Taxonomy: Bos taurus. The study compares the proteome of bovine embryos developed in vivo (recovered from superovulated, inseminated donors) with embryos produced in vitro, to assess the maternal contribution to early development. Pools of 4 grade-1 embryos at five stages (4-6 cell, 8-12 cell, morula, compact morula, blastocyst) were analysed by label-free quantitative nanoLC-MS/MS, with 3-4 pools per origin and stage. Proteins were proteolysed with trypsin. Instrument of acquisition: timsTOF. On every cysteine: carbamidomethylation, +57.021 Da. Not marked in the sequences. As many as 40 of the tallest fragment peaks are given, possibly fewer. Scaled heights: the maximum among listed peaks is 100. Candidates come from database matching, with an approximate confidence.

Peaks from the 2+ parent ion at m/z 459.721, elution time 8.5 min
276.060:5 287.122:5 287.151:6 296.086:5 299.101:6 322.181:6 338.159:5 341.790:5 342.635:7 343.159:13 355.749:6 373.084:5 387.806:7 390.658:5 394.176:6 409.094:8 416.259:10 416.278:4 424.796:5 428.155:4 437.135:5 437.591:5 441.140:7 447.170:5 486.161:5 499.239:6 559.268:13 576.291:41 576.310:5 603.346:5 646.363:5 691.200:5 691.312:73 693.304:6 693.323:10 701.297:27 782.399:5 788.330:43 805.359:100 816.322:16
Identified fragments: 416.259 y3 +QIR, 576.291 y4 +C, 691.312 y5 +D, 805.359 y6 +N, 343.159 b3 +LND, 559.268 y4-NH3, 788.330 y6-NH3, 394.176 y6-H2O^2+, 486.161 b4-NH3
Peptide: LNDCQIR
How sure: fairly confident, 90%
Modified residues: only the fixed ones | Calculated mass: 917.4389 Da | From protein: E3 ubiquitin-protein ligase UHRF (UHRF2, F1MFX7) | Location: 295-301 | Precursor neutral mass: 917.427 Da | Order taken from the database: Q5-R7